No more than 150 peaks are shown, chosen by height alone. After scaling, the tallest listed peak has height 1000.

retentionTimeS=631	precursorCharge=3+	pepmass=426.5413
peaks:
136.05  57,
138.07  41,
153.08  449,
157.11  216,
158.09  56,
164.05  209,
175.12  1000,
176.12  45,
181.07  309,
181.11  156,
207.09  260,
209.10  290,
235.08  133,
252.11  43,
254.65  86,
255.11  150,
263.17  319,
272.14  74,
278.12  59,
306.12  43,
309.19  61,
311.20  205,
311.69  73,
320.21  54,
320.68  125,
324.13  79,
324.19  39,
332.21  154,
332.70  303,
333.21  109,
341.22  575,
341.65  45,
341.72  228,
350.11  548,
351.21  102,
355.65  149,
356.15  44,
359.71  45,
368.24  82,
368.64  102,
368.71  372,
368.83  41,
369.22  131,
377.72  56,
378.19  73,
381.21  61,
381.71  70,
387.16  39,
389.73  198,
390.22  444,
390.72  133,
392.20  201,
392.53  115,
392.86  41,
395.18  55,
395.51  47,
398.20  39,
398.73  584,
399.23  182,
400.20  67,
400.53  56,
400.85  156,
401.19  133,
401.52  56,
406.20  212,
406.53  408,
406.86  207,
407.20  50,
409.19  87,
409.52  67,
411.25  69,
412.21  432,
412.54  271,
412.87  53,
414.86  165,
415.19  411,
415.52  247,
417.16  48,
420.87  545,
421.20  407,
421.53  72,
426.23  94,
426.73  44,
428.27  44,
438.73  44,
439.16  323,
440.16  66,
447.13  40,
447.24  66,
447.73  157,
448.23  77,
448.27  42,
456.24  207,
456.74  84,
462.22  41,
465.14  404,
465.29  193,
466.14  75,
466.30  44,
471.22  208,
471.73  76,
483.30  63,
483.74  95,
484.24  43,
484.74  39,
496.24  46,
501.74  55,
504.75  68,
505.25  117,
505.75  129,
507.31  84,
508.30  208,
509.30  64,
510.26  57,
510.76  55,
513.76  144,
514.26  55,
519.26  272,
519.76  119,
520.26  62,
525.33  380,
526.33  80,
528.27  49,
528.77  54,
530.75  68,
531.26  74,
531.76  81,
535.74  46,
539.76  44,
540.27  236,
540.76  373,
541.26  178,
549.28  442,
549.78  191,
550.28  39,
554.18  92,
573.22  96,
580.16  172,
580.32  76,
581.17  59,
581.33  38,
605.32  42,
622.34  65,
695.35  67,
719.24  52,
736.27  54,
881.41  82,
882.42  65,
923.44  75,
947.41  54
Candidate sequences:
#1 [Carbamyl]-HADDDRPPRR (0.99)
Mods: carbamylation on the N-terminus; Formula: C50H80N22O18; Mass error: -0.0 ppm; Share of listed intensity explained: 47%; From protein: Eukaryotic translation initiation factor 3 subunit A (EIF3A, Q14152); Position in protein: 1011-1020; Organism: Homo sapiens; Precursor neutral mass: 1276.602 Da; Stretches of unproven order: P8-R9
Peak identities:
mz,ion
175.12,y(1)
428.27,y(3)
525.33,y(4)
263.17,y(4) 2+
341.22,y(5) 2+
398.73,y(6) 2+
456.24,y(7) 2+
513.76,y(8) 2+
549.28,y(9) 2+
181.07,b(1)
252.11,b(2)
157.11,y(1)-H2O
158.09,y(1)-NH3
411.25,y(3)-NH3
507.31,y(4)-H2O
508.30,y(4)-NH3
254.65,y(4)-NH3 2+
332.70,y(5)-NH3 2+
389.73,y(6)-H2O 2+
390.22,y(6)-NH3 2+
447.24,y(7)-H2O 2+
447.73,y(7)-NH3 2+
504.75,y(8)-H2O 2+
505.25,y(8)-NH3 2+
540.27,y(9)-H2O 2+
540.76,y(9)-NH3 2+
736.27,b(6)-NH3
368.64,b(6)-NH3 2+
417.16,b(7)-NH3 2+
153.08,a(1)
420.87,precursor-NH3 3+
272.14,DR internal
351.21,RPP internal
387.16,DDR internal
176.12,y(1) isotope
333.21,y(5)-NH3 2+ isotope
341.72,y(5) 2+ isotope
390.72,y(6)-NH3 2+ isotope
399.23,y(6) 2+ isotope
421.20,precursor-NH3 3+ isotope
421.53,precursor-NH3 3+ 2nd isotope
448.23,y(7)-NH3 2+ isotope
456.74,y(7) 2+ isotope
505.75,y(8)-NH3 2+ isotope
509.30,y(4)-NH3 isotope
514.26,y(8) 2+ isotope
526.33,y(4) isotope
541.26,y(9)-NH3 2+ isotope
549.78,y(9) 2+ isotope
550.28,y(9) 2+ 2nd isotope

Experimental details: Taxon: Homo sapiens. Recorded for this sample: clinical group: histologically normal; time: adult; material: monocytes; extract: basic reversed-phase peptide fractionation; method: basic reversed-phase fractionation, LTQ Orbitrap Elite; fraction: 18. enzyme=trypsin. Acquired with HCD fragmentation.